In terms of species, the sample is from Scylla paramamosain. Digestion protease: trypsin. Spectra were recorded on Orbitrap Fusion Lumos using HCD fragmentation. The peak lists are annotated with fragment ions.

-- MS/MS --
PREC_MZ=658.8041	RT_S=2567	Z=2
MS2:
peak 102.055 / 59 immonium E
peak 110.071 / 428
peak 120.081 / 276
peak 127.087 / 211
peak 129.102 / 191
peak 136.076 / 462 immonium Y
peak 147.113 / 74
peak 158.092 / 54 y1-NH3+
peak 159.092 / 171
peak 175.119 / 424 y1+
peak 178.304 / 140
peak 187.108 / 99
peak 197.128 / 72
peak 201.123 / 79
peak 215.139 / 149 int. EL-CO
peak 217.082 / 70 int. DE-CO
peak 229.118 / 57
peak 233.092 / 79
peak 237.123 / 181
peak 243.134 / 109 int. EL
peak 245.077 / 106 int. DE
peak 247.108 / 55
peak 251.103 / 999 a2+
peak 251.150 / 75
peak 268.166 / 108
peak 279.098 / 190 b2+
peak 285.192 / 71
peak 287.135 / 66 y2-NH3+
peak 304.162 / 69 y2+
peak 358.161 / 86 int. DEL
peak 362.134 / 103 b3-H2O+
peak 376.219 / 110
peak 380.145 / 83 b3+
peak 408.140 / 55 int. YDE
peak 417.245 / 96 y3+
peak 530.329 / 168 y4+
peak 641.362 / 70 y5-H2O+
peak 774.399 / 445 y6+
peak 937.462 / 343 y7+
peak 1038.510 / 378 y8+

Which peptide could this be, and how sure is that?
DYTYDELLER (99%)

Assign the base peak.
m/z 251.103, ion a2+, the first 2 residues (DY), charge 1+, minus CO.

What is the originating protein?
Eukaryotic translation initiation factor 2 subunit 2 (O3P69_008432, A0AAW0SJQ6), residues 186 to 195.